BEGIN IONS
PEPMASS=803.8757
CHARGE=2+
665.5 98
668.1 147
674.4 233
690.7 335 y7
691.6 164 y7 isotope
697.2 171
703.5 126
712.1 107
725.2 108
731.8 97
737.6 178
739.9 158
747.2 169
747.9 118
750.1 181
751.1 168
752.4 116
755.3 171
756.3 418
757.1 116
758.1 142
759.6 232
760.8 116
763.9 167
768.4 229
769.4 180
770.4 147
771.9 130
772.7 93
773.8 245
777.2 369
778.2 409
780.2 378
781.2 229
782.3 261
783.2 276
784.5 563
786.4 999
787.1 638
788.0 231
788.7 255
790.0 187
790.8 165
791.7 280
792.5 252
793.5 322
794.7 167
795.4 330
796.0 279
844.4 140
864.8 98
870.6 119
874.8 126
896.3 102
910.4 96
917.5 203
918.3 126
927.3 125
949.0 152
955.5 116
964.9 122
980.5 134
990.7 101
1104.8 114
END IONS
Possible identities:
1. MEAGGGDDAIANSTGIK - 60%

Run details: Sample from Selaginella moellendorffii. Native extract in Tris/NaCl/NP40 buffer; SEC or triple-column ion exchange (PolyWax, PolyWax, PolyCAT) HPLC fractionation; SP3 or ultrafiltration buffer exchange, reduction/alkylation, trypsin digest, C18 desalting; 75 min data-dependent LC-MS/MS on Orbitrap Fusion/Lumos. Protease: trypsin. These spectra were measured on Orbitrap Fusion Lumos. Fragment tolerance: 0.5 m/z.